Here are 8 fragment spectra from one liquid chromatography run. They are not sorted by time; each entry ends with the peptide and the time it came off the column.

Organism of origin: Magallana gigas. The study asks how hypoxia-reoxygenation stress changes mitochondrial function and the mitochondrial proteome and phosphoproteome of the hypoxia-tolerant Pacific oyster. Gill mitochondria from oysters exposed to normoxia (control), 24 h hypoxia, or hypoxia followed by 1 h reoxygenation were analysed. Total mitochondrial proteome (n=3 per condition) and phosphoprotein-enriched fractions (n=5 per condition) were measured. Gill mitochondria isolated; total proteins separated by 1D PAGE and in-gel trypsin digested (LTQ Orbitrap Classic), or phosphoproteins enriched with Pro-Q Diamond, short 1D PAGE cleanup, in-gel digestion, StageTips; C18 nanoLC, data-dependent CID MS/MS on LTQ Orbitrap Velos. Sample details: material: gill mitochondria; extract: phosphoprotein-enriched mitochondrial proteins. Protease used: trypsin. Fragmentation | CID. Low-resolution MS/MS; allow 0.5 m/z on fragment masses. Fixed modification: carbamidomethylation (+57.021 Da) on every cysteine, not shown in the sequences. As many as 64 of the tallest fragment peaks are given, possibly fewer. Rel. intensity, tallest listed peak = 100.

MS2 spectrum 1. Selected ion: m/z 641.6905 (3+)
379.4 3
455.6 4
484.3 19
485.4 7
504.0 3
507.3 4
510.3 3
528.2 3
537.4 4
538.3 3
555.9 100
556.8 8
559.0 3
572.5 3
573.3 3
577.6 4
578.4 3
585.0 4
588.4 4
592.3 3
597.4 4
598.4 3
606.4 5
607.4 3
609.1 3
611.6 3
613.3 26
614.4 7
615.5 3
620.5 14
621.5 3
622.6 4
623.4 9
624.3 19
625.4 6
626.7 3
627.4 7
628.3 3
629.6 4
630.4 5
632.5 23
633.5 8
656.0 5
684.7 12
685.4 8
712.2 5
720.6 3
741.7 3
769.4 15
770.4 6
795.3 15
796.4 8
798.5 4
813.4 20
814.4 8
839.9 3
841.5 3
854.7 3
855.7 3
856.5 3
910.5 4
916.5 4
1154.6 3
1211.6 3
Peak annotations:
y4	484.3
y5	613.3
y7	769.4
y8	916.5
y9 2+	507.3
y10 2+	555.9
y11 2+	620.5
y12 2+	684.7
y14 2+	798.5
b7	813.4
b8	910.5
b10	1154.6
b11	1211.6
b11 2+	606.4
b7-H2O	795.3
y4 isotope	485.4
y5 isotope	614.4
y7 isotope	770.4
b7 isotope	814.4
Likeliest peptide: LTINIEEPPFGVEPLVR, 0.99
Elution time: 136.5 minutes

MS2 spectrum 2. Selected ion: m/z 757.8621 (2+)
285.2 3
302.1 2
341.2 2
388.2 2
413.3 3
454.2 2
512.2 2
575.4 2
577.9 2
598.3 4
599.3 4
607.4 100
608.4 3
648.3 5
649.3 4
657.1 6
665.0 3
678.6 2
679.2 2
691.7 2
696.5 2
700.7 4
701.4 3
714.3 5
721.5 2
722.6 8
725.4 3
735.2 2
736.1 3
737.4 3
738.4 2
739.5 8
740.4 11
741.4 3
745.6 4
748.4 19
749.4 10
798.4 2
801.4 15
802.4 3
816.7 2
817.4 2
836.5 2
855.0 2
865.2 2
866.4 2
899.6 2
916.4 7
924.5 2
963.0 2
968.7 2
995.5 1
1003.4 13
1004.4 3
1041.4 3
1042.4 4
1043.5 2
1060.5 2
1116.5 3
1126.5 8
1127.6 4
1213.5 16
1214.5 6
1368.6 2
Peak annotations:
y6	801.4
y7	916.4
y8	1003.4
y9	1116.5
y10	1213.5
y10 2+	607.4
y11 2+	665.0
b2	302.1
b4	512.2
b5	599.3
b6	714.3
b9	1126.5
b11	1368.6
parent-H2O 2+	748.4
y6 isotope	802.4
y8 isotope	1004.4
b9 isotope	1127.6
y10 isotope	1214.5
Likeliest peptide: WDPLSDPEWIEK, 0.99
Elution time: 128.9 minutes

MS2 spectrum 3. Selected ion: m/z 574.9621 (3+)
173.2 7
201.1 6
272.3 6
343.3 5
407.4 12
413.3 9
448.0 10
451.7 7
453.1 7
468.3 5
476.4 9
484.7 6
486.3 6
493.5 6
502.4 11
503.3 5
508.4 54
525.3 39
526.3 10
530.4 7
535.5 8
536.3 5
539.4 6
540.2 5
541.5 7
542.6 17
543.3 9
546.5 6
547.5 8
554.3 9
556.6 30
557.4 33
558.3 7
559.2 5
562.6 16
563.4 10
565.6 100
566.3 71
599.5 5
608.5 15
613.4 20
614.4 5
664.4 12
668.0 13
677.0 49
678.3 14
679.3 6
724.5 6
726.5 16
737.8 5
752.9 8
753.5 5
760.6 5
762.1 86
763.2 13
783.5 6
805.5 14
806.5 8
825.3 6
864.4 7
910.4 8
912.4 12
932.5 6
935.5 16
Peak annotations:
y3	413.3
y5	613.4
y7 2+	407.4
y11 2+	608.5
y12 2+	677.0
y14 2+	762.1
b2	201.1
b3	272.3
b9	910.4
y12-H2O 2+	668.0
y14-H2O 2+	752.9
a2	173.2
b5 or y14 3+	508.4
y6 or y13 2+	726.5
y5 isotope	614.4
Likeliest peptide: TVAVHSEADSLSLHTR, 0.99
Elution time: 44.1 minutes

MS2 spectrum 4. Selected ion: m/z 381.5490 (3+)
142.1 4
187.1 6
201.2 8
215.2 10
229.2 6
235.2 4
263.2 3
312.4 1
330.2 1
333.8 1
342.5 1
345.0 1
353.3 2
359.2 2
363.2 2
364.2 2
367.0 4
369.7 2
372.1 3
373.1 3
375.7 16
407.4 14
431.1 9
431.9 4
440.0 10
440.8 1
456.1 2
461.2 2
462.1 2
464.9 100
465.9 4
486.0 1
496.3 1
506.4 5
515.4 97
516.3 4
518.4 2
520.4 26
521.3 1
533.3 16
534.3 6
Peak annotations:
y7 2+	407.4
y8 2+	464.9
y9 2+	515.4
b2	215.2
a2	187.1
parent-H2O 3+	375.7
Likeliest peptide: ITDFGLHALR, 0.99
Elution time: 78.7 minutes

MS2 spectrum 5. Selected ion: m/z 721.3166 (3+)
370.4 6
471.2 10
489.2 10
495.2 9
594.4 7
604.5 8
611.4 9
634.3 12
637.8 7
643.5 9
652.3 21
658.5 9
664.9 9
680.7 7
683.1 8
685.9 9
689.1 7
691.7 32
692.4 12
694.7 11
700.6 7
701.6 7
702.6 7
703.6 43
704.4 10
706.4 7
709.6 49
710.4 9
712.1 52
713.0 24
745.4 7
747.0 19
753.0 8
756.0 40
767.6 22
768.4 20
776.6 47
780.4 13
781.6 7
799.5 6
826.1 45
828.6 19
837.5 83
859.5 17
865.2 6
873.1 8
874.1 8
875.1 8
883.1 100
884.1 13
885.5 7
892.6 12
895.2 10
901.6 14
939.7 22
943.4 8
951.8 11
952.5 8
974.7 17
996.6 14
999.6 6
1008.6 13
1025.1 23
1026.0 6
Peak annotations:
y6	658.5
y7	745.4
y8	859.5
y12 2+	691.7
y13 2+	756.0
y14 2+	837.5
y15 2+	873.1
y16 2+	901.6
b6	489.2
b8	780.4
b13 2+	709.6
b14 2+	753.0
b17 2+	895.2
b19 2+	1008.6
b6-H2O	471.2
b7-H2O	634.3
b12-H2O 2+	643.5
b19-H2O 2+	999.6
b7 or b12 2+	652.3
b18 2+ or y17 2+	951.8
b8 isotope	781.6
Likeliest peptide: GSDTGAYQCM(+15.99)SENSEGVLLK, 0.99
Elution time: 66.6 minutes

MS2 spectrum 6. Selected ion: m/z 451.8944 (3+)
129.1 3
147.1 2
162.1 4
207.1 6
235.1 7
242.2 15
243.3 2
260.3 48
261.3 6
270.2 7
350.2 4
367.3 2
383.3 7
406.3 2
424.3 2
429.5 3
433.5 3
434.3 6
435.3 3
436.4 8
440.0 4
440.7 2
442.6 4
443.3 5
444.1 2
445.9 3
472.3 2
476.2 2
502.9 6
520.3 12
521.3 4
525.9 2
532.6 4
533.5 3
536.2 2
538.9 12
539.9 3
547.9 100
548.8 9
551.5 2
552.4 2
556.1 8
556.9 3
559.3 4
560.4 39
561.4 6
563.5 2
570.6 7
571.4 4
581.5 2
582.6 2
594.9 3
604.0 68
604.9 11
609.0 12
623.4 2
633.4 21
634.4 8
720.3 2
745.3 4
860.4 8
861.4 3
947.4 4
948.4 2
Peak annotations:
y1	147.1
y2	260.3
y8 2+	502.9
y9 2+	560.4
y10 2+	604.0
b2	235.1
b3	350.2
b4	536.2
b5	623.4
b9 2+	547.9
y1-H2O	129.1
y2-H2O	242.2
b9-H2O 2+	538.9
a2	207.1
Likeliest peptide: FSDWSKDLDIK, 0.99
Elution time: 89.5 minutes

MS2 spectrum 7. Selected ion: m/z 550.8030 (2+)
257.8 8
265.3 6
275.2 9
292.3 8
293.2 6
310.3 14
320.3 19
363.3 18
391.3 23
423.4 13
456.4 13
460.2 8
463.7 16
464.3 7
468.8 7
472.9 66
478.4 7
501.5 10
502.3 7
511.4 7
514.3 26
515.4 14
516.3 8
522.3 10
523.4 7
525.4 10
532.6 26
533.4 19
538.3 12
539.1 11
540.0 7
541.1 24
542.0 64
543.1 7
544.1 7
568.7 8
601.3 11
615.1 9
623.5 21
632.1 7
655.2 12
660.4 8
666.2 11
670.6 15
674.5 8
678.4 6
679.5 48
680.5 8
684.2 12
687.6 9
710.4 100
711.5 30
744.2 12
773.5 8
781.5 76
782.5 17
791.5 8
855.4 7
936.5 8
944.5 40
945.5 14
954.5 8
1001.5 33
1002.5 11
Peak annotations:
y2	310.3
y3	423.4
y4	522.3
y5	623.5
y6	710.4
y7	781.5
y8	944.5
y8 2+	472.9
y9	1001.5
y9 2+	501.5
b3	320.3
b4	391.3
b5	478.4
b7	678.4
b8	791.5
b9	954.5
b5-H2O	460.2
b7-H2O	660.4
b8-H2O	773.5
b9-H2O	936.5
a4	363.3
a3 or y2-H2O	292.3
parent-H2O 2+	542.0
y6 isotope	711.5
y7 isotope	782.5
y8 isotope	945.5
y9 isotope	1002.5
Likeliest peptide: VGYASTVLYK, 0.99
Elution time: 59.7 minutes

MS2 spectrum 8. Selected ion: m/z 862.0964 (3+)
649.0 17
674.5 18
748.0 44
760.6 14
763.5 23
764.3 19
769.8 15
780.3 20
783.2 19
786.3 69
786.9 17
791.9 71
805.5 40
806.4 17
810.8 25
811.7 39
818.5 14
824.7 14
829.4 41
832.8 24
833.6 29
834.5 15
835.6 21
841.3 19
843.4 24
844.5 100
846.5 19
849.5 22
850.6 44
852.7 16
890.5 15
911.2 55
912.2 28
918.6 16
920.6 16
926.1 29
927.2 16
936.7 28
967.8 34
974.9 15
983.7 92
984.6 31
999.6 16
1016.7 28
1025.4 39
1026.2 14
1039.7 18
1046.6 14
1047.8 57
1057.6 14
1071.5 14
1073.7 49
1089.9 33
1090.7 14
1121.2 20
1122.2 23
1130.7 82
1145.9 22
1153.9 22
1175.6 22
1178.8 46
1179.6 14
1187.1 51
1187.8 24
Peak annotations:
y5	674.5
y6	805.5
y7	918.6
y8	1046.6
y9	1175.6
y15 2+	926.1
y16 2+	983.7
y17 2+	1047.8
y18 2+	1121.2
y18 3+	748.0
y19 2+	1178.8
y19 3+	786.3
y20 3+	829.4
b8	920.6
b11 2+	649.0
b13 2+	769.8
b15 2+	890.5
y6 isotope	806.4
Likeliest peptide: VEDFKDSVVNYLEQLMENQKR, 0.99
Elution time: 156.8 minutes